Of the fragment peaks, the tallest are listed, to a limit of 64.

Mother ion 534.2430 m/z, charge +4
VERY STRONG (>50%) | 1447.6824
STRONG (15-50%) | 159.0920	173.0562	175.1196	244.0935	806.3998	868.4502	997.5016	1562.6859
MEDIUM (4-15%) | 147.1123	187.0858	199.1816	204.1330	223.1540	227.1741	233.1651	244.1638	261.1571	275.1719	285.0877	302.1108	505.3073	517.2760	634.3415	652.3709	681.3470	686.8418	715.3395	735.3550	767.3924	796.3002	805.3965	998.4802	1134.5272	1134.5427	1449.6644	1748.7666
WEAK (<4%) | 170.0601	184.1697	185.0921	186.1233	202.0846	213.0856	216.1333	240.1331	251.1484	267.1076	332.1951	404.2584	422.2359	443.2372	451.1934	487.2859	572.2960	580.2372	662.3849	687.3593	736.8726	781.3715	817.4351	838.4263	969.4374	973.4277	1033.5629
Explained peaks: 175.1196: y1 +R | 404.2584: y3 +TK | 505.3073: y4 +T | 652.3709: y5 +F | 767.3924: y6 +D | 868.4502: y7 +T | 997.5016: y8 +E | 1134.5427: y9 +H | 1447.6824: y12 +PSE | 1562.6859: y13 +D | 1748.7666: y14 +W | 487.2859: y4-H2O | 715.3395: y12-H2O²⁺ | 173.0562: internal-DG | 185.0921: internal-PS | 213.0856: internal-DP | 267.1076: internal-EH | 302.1108: internal-WD | 451.1934: internal-PSEH | 159.0920: Imm-W
Leading candidate: AADGAWDPSEHETDFTTKR (0.99)
Share of listed intensity explained: 52%; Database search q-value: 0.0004; Protein: DUF7871 domain-containing protein (BJF96_g6623, A0A2J8BZA9); Position in protein: 92-110; Taxon: Verticillium dahliae; Observed mass: 2132.943 Da; Order not fixed by the main ion series: A1-A5, P8-E10, T17-K18

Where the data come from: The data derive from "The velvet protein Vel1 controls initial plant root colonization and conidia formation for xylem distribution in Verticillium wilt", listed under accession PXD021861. Organism of origin: Verticillium dahliae JR2. The sample: strain: JR2; material: mycelium; medium: potato dextrose medium; time: 72 h growth; extract: GFP-Trap affinity pull-down. The peptides come from proteins digested with trypsin. Instrument | Q Exactive HF. Multiply charged fragments may be listed at their singly charged m/z, since the data were charge-deconvoluted.